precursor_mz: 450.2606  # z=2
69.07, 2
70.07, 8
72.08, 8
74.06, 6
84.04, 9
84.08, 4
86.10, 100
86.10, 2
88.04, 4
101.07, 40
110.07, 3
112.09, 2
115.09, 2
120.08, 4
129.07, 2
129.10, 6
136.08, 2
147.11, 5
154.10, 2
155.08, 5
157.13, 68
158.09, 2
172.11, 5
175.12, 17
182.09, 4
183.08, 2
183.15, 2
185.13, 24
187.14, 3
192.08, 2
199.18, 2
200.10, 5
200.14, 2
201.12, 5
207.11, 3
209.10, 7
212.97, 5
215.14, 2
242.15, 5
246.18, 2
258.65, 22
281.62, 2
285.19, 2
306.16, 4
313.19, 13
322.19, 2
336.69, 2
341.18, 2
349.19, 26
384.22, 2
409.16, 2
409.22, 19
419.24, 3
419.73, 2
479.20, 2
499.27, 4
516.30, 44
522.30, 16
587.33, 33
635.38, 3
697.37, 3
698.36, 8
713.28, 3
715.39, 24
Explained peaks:
175.12  y1 +R
306.16  y2 +M
419.24  y3 +L
516.30  y4 +P
258.65  y4++
587.33  y5 +A
715.39  y6 +Q
185.13  b2 +AL
313.19  b3 +Q
384.22  b4 +A
158.09  y1-NH3
499.27  y4-NH3
698.36  y6-NH3
157.13  a2
285.19  a3
172.11  QA-CO internal
200.10  QA internal
242.15  LQ internal
70.07  P immonium
84.04  Q-NH3 immonium
86.10  L/I immonium
101.07  Q immonium
112.09  R-NH3 immonium
Plausible peptides:
1) ALQAPLMR [99%]
Modifications: none
Formula: C39H70N12O10S
Calculated monoisotopic mass: 898.5059 Da
Precursor mass error: +0.9 ppm
Intensity explained: 71%
Bond coverage: 6 of 7
Protein match: Malonyl-CoA decarboxylase, mitochondrial (MLYCD, A5PJC5)
Position in protein: 399-406
Protein's organism: Bos taurus

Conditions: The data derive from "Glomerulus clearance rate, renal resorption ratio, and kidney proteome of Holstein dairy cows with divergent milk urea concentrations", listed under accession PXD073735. Sample from Bos taurus. Conditions of this sample: strain: German Holstein; material: kidney cortex and medulla; medium: total mixed ration, 15% crude protein. The peptides come from proteins digested with trypsin. Mass spectrometer used: Q Exactive HF.